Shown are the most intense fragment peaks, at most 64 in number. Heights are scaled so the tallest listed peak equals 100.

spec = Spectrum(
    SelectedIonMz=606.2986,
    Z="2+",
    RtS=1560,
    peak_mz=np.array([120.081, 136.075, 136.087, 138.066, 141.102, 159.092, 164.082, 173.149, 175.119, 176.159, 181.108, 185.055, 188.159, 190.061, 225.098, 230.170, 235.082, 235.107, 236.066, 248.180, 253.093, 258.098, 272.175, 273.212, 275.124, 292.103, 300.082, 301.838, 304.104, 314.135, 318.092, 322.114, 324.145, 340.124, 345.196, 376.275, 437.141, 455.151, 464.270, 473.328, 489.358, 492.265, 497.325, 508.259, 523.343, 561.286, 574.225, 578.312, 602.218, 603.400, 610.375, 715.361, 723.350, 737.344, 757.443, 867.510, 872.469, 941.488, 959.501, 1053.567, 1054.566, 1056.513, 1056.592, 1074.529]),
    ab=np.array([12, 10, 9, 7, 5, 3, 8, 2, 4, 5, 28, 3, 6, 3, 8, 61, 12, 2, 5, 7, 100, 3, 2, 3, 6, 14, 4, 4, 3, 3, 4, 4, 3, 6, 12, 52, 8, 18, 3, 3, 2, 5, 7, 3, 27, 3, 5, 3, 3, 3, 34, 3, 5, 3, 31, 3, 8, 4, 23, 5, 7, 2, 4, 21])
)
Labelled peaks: 120.081 Imm-F; 225.098 a2; 230.170 intact tag; 235.082 b2-H2O; 235.107 internal FS; 253.093 b2; 300.082 internal DSD-H2O; 318.092 internal DSD; 322.114 b3-H2O; 340.124 b3; 376.275 y1; 437.141 b4-H2O; 455.151 b4; 523.343 y2; 574.225 a5; 602.218 b5; 610.375 y3; 757.443 y4; 872.469 y5; 941.488 y6-H2O; 959.501 y6; 1056.513 y7-H2O; 1074.529 y7
Proposed peptide: HDSDFSFK(+229.16)
ID confidence: very strong
Modifications: a TMT 6/10/11-plex tag on K8 | Calculated monoisotopic mass: 1210.5821 Da | Mass error: +0.4 ppm | Explained intensity: 67% | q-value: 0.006 | Protein: Hemocyanin type 1 (A0A7R6RYX0) | Location: 2877-2884

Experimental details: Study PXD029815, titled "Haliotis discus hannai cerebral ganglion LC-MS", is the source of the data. This sample is of Haliotis discus hannai origin. Experimental condition: run type: fraction series; material: cerebral ganglion; time of day: 00:00 (group D) and 12:00 (group L) mixed in TMT set. Protein cleavage by trypsin. The measurements used LTQ FT as the mass spectrometer and HCD for fragmentation.